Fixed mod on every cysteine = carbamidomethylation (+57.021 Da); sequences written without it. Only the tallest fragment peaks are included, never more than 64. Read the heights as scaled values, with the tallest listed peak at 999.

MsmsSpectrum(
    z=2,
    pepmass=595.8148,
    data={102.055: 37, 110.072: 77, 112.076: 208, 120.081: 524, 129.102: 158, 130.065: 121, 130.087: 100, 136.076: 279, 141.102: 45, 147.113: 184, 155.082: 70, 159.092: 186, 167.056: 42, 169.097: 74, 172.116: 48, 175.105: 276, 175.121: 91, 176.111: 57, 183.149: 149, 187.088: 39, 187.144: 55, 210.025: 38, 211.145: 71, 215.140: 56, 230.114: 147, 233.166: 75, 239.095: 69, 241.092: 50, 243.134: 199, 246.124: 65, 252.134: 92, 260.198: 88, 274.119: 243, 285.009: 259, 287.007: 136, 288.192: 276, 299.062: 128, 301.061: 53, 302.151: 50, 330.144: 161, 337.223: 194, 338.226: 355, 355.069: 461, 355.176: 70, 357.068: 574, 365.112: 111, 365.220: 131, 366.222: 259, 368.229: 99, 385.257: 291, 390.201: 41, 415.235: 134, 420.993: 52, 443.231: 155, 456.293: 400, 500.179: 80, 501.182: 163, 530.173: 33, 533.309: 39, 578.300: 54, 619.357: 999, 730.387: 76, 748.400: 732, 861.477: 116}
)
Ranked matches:
1. [-17.0265]-QAFLEYAPLR	very high
Modifications: cyclisation to pyroglutamate on the N-terminus; Elemental formula: C57H83N13O15; Backbone bonds with an ion: 6 of 9; Measured neutral mass: 1189.615 Da; Residues the ladder does not order: Q1-F3, P8-L9
Annotation: 619.36 = y5+, 748.40 = y6+, 120.08 = imm(F), 456.29 = y4+, 385.26 = y3+, 136.08 = imm(Y), 330.14 = b3+, 443.23 = b4+, 415.24 = a4+, 861.48 = y7+, 368.23 = y3-NH3+, 175.12 = y1+, 730.39 = y6-H2O+, 155.08 = a2+, 302.15 = a3+, 390.20 = int FLE, 102.06 = imm(E)

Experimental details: Enzymatic digestion was performed using trypsin. Fragment peaks have been charge-reduced to 1+ wherever their charge could be determined.